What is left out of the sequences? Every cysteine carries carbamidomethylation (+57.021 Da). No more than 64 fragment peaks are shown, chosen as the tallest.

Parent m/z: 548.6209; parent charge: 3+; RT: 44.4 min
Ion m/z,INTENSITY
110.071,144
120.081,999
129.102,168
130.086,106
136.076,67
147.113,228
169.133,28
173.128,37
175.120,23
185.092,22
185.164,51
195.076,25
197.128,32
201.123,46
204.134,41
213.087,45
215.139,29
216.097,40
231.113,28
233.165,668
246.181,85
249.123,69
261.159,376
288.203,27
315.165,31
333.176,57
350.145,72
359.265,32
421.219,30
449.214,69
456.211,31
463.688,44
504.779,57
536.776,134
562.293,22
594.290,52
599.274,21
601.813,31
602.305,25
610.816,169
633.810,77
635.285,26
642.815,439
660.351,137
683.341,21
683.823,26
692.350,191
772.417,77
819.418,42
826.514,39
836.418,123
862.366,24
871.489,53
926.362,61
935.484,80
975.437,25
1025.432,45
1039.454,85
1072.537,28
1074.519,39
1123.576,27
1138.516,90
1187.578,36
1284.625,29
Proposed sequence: FLVPDHVNM(ox)SELVK
Estimated probability: 0.99
Modifications: oxidation on M9; Calculated mass: 1642.8389 Da; Backbone bonds with an ion: 9 of 13; Organism: Homo sapiens; Measured neutral mass: 1642.841 Da; Residues the ladder does not order: F1-L2, N8-E11
Peak assignments:
m/z 120.081: imm. F
m/z 233.165: a(2)+
m/z 642.815: y(11)++
m/z 261.159: b(2)+
m/z 147.113: y(1)+
m/z 692.350: y(12)++
m/z 610.816: y(11)-CH4SO++
m/z 129.102: y(1)-H2O+
m/z 110.071: imm. H
m/z 660.351: y(12)-CH4SO++
m/z 536.776: y(9)++
m/z 836.418: y(7)+
m/z 130.086: y(1)-NH3+
m/z 246.181: y(2)+
m/z 935.484: y(8)+
m/z 772.417: y(7)-CH4SO+
m/z 633.810: y(11)-H2O++
m/z 350.145: int. PDH
m/z 449.214: int. VPDH
m/z 504.779: y(9)-CH4SO++
m/z 871.489: y(8)-CH4SO+
m/z 594.290: y(10)++
m/z 213.087: int. PD
m/z 1187.578: y(10)+
m/z 359.265: y(3)+
m/z 197.128: int. VP
m/z 1284.625: y(11)+
m/z 169.133: int. VP-CO
m/z 1072.537: y(9)+
m/z 1123.576: y(10)-CH4SO+
m/z 562.293: y(10)-CH4SO++
m/z 185.092: int. PD-CO
m/z 683.341: y(12)-H2O++

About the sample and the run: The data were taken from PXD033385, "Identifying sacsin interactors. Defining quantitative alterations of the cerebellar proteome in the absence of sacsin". The study covers Homo sapiens and Mus musculus. Conditions of this sample: strain: C57BL/6; material: cerebellum; genotype: Sacs knockout; extract: whole tissue lysate (8 M urea); method: Orbitrap Exploris 480. Digestion protease: trypsin. Spectra were acquired by HCD fragmentation.